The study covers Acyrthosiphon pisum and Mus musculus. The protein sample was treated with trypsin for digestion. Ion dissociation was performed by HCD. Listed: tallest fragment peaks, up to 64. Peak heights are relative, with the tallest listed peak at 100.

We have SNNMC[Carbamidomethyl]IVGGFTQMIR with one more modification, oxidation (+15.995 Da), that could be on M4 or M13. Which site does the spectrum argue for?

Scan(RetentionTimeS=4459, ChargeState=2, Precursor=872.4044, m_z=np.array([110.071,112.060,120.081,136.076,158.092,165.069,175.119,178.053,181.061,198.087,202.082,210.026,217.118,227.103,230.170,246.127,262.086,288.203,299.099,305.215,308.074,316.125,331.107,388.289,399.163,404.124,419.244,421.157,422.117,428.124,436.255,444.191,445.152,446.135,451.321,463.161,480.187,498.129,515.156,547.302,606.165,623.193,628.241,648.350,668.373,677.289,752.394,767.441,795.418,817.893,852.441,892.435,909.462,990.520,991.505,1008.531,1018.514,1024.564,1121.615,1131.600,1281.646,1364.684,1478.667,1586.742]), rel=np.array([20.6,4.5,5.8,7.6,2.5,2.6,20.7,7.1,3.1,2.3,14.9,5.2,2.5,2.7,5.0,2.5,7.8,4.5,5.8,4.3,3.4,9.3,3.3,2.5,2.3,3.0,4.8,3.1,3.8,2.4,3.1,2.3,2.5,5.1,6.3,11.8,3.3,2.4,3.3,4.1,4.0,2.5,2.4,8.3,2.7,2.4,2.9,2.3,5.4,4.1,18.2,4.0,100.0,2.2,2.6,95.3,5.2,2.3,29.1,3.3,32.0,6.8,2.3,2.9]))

Site = M4; peptide = SNNM[Oxidation]C[Carbamidomethyl]IVGGFTQMIR. Looking at y8 at 909.462, y9 at 1008.531 and y11 at 1281.646, the match is with M4, not with M13.

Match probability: 99%
Matched peaks: imm(F) = 120.081; y1-NH3 = 158.092; y1 = 175.119; b2 = 202.082; internal NM[Oxidation] = 262.086; y2 = 288.203; b3-NH3 = 299.099; internal M[Oxidation]C[Carbamidomethyl] = 308.074; b3 = 316.125; b4-CH4SO = 399.163; y3 = 419.244; internal M[Oxidation]C[Carbamidomethyl]I = 421.157; internal NM[Oxidation]C[Carbamidomethyl] = 422.117; b4-H2O = 445.152; b4-NH3 = 446.135; b4 = 463.161; y4 = 547.302; b5-NH3 = 606.165; b5 = 623.193; y5 = 648.350; y6 = 795.418; y7 = 852.441; y8-NH3 = 892.435; y8 = 909.462; y9-H2O = 990.520; y9-NH3 = 991.505; y9 = 1008.531; y10 = 1121.615; y11 = 1281.646; y12-CH4SO = 1364.684